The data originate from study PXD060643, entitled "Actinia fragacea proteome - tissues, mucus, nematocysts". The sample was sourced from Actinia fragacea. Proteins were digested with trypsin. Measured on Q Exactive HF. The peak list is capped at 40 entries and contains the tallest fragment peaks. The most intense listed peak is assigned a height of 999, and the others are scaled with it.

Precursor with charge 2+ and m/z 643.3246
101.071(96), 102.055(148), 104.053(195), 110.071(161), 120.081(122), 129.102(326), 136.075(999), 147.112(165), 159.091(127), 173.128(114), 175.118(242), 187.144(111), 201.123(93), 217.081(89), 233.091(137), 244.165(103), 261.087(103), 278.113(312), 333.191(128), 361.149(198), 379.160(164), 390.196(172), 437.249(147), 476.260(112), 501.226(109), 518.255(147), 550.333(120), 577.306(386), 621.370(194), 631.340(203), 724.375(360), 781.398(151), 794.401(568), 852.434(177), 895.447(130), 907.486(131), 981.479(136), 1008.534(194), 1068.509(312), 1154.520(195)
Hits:
1. YNTIYLQNEK (prob. 99%)
Mods: none | Elemental formula: C58H88N14O19 | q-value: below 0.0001 | From protein: Brefeldin A-inhibited guanine nucleotide-exchange protein 1-like (LOC116287893, A0A6P8H241) | Protein positions: 1004-1013
Matched peaks:
y1 147.112
y3 390.196
y4 518.255
y5 631.340
y6 794.401
y7 907.486
y8 1008.534
b2 278.113
b3 379.160
y1-H2O 129.102
y4-NH3 501.226
b2-NH3 261.087
b3-H2O 361.149
imm(Q) 101.071
imm(E) 102.055
imm(Y) 136.075
Probably mixed in: MGSDNC[+57.0215]ALYVR [z=2] - y1 175.118, y3 437.249, y4 550.333, y5 621.370, y6 781.398, y7 895.447, y10 1154.520